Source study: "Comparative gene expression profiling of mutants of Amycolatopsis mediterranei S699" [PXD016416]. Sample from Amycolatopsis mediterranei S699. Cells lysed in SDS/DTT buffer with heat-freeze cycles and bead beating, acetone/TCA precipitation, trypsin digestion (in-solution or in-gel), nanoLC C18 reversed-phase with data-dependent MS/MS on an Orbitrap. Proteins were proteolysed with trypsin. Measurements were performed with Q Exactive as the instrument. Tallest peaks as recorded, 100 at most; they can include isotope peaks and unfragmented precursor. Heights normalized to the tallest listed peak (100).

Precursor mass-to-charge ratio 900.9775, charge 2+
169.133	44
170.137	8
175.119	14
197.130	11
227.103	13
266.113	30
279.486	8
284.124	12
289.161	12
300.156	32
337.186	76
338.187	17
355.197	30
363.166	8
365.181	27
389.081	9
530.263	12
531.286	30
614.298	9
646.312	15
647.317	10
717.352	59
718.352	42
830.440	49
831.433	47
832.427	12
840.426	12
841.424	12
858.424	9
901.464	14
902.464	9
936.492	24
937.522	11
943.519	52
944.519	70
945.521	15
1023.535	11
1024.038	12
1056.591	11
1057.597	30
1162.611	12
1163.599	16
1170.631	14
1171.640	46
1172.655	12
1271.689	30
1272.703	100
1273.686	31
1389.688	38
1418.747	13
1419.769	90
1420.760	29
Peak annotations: y1 +R (175.119), y2 +N (289.161), y4 +EI (531.286), y5 +D (646.312), y6 +A (717.352), y7 +L (830.440), y8 +L (943.519), y9 +L (1056.591), y10 +N (1170.631), y11 +T (1271.689), y12 +F (1418.747), b3 +EGP (284.124), b5 +VF (530.263), b8 +TNL (858.424), b3-18 (266.113), b4-18 (365.181), b8-18 (840.426), b8-17 (841.424), int. LAD (300.156), int. FTN (363.166), y5 iso1 (647.317), y6 iso1 (718.352)
Peptide candidates:
- EGPVFTNLLLADEINR (0.99)
Mods: none; Calculated mass: 1799.9418 Da; Precursor mass error: -0.7 ppm; Explained intensity: 37%; Bond coverage: 12 of 15; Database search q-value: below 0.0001; Protein: MoxR-like ATPase (RAM_05800, A0A9R0NS95); Residues: 102-117; Taxon: Amycolatopsis mediterranei; Stretches of unproven order: E1-P3, E13-I14